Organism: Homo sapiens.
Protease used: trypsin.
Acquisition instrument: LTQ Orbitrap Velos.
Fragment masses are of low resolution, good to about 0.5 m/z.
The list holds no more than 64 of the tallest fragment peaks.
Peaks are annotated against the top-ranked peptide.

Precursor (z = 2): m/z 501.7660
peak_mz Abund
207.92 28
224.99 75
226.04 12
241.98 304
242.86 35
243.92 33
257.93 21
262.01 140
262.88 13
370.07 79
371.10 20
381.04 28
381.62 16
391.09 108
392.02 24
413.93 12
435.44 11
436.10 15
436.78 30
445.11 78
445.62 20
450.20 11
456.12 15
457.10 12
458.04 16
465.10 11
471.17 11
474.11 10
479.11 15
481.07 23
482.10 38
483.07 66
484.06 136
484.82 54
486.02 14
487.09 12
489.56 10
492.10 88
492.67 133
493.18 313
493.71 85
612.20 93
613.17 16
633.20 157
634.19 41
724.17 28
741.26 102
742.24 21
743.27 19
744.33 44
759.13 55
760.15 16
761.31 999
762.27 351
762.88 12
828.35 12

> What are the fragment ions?
224.99 b2-NH3, 241.98 b2, 262.01 y2, 370.07 b3, 371.10 b3+i, 381.04 y6^2, 481.07 b4-H2O, 482.10 b4-NH3, 492.67 parent-H2O^2, 633.20 y5, 634.19 y5+i, 724.17 b6-NH3, 741.26 b6, 742.24 b6+i, 744.33 y6-NH3, 761.31 y6, 762.27 y6+i

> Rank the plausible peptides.
QIQEELSR (probable)